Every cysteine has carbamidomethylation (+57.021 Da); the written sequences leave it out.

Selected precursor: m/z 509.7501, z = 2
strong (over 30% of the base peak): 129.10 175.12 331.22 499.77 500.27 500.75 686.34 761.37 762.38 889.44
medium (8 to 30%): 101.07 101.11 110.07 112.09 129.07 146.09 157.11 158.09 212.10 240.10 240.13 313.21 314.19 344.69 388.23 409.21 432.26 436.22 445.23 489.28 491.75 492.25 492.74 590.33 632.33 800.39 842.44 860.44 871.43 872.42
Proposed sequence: QQGDTTAAAR
Reliability: high, 99%
Next best: none found
Precursor error: +1.7 ppm | Bonds covered: 5 of 9 | Protein: Coiled-coil and C2 domain-containing protein 1A (CC2D1A, Q6P1N0) | Species: Homo sapiens | Precursor neutral mass: 1017.486 Da
Marked peaks:
- y1, 175.12
- y4, 388.23
- y5, 489.28
- y6, 590.33
- y8, 762.38
- y1-H2O, 157.11
- y1-NH3, 158.09
- y9-H2O, 872.42
- b2-NH3, 240.10
- a1, 101.07
- immonium R-NH3, 112.09

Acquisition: Sample from Homo sapiens. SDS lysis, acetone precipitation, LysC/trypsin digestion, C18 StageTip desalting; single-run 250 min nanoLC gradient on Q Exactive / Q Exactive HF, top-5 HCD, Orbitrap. The protease here was trypsin. These are HCD spectra.